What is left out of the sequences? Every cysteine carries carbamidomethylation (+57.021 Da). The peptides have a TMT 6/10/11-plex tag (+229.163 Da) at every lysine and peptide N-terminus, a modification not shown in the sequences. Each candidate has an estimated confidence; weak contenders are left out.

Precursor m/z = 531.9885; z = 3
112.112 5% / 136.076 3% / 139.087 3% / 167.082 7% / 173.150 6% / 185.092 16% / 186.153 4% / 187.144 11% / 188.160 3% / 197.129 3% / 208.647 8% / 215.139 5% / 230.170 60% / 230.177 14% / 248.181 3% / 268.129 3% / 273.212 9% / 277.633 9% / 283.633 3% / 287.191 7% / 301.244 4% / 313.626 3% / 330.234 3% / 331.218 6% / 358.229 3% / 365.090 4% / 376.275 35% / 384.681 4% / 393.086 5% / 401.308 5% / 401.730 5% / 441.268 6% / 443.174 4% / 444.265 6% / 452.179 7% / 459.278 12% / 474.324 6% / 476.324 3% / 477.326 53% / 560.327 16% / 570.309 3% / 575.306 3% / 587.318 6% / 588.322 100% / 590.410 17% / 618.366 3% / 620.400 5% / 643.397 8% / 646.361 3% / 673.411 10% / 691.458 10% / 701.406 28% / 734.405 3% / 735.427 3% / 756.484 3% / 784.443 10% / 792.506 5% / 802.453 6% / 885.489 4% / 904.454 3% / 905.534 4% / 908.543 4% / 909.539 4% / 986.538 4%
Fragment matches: 376.275 y1+, 477.326 y2+, 590.410 y3+, 691.458 y4+, 792.506 y5+, 287.191 b1+, 358.229 b2+, 459.278 b3+, 588.322 b4+, 701.406 b5+, 802.453 b6+, 441.268 b3-H2O+, 570.309 b4-H2O+, 784.443 b6-H2O+, 885.489 b7-H2O+, 986.538 b8-H2O+, 330.234 a2+, 560.327 a4+, 673.411 a5+, 187.144 IT-CO internal, 197.129 IT-H2O internal, 215.139 IT internal, 230.170 tag ion
Candidates:
#1 GATEITTTITK	very strong
PTMs: only the fixed ones; Cleavages seen: 10 of 10; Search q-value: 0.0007; Species: Bos taurus; Stretches of unproven order: none

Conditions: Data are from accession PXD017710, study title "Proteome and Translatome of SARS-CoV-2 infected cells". Sampled organism(s): Homo sapiens. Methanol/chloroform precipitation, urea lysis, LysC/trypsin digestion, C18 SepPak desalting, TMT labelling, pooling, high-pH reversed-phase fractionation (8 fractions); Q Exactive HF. Sample conditions: run type: fraction series; material: cells; fraction: 5. Protease used: trypsin. Fragmentation by HCD; spectra measured on Q Exactive HF.